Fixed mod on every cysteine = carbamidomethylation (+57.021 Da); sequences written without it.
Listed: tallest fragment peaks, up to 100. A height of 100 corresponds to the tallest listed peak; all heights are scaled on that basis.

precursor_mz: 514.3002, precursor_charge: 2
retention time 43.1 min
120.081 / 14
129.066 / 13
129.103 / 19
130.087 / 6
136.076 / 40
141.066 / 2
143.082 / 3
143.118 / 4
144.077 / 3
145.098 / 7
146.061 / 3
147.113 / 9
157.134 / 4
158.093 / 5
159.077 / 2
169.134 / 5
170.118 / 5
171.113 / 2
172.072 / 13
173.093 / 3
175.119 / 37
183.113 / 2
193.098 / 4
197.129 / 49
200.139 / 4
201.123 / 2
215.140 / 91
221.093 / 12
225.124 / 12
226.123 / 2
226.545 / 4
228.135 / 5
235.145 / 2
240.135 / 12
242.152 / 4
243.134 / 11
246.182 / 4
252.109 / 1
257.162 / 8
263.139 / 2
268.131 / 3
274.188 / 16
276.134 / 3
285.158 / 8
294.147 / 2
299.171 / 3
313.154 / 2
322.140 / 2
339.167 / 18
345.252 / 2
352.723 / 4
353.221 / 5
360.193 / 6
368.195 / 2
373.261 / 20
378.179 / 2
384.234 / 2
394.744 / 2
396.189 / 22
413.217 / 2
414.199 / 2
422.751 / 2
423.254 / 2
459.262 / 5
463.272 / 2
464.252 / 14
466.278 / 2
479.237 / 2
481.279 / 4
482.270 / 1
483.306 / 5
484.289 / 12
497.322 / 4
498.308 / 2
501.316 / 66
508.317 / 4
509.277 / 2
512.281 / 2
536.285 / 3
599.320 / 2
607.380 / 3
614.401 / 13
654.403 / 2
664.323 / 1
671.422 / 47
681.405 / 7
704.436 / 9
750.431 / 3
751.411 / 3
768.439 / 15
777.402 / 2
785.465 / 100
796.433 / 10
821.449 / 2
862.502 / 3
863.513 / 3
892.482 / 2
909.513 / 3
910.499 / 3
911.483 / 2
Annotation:
175.119 → y1 +R
274.188 → y2 +V
373.261 → y3 +V
501.316 → y4 +Q
614.401 → y5 +I
671.422 → y6 +G
785.465 → y7 +N
243.134 → b2 +EI
414.199 → b4 +NG
158.093 → y1-NH3
257.162 → y2-NH3
483.306 → y4-H2O
484.289 → y4-NH3
768.439 → y7-NH3
225.124 → b2-H2O
339.167 → b3-H2O
396.189 → b4-H2O
509.277 → b5-H2O
215.140 → a2
143.118 → internal GI-CO
144.077 → internal NG-CO
171.113 → internal GI
172.072 → internal NG
200.139 → internal IN-CO
228.135 → internal IN
242.152 → internal IQ
285.158 → internal ING
299.171 → internal GIQ
413.217 → internal NGIQ
Best hit: EINGIQVVR, probability 99%
Modified residues: none
Molecular formula: C44H78N14O14
Theoretical neutral mass: 1026.5822 Da
Precursor mass error: +3.6 ppm
Backbone bonds with an ion: 7 of 8
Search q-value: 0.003
Organism: Fervidobacterium pennivorans
Observed mass: 1026.586 Da
Order not shown by the fragments: E1-I2

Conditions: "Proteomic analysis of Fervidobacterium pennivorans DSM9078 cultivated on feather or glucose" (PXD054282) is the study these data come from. The sample material stems from Fervidobacterium pennivorans DSM 9078. Recorded for this sample: strain: DSM 9078; genome: CP003260. The digesting enzyme was trypsin. Spectra were acquired on Orbitrap Exploris 480.